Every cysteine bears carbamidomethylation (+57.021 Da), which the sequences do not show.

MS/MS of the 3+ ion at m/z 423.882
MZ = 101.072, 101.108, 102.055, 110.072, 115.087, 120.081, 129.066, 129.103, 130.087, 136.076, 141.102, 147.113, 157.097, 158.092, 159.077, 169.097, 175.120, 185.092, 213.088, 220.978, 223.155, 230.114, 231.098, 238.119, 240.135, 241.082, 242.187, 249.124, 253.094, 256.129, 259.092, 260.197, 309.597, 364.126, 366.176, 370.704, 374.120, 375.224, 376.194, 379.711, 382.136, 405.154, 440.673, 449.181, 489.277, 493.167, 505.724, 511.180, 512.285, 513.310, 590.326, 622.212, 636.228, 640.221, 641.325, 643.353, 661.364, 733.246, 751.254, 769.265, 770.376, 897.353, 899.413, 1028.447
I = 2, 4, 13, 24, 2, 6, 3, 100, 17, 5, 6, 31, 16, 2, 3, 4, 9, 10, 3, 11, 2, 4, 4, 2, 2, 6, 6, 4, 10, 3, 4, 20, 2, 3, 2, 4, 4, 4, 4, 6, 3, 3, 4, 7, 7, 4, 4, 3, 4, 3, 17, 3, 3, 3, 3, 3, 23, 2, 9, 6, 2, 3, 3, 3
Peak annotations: y1-H2O at 129.103 | y1 at 147.113 | immonium H at 110.072 | y2 at 260.197 | y1-NH3 at 130.087 | immonium E at 102.055 | b2 at 242.187 | y4 at 512.285 | y3 at 375.224 | b8++ at 505.724 | immonium K at 101.108 | int(EEHD) at 511.180 | int(EHD) at 382.136 | y7 at 899.413 | int(EHD-H2O) at 364.126 | y8 at 1028.447 | y5 at 641.325 | y6 at 770.376 | int(HDI) at 366.176
Likeliest peptide: LKEEEEHDIK
How sure: 0.99
Modified residues: none
Formula: C54H88N14O21
Explained intensity: 51%
Bond coverage: 8 of 9
Precursor neutral mass: 1268.624 Da

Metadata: Material from Plasmodium falciparum 3D7 was analysed. Protein digestion was performed with trypsin. The spectra come from Q Exactive HF, and fragmentation was by HCD.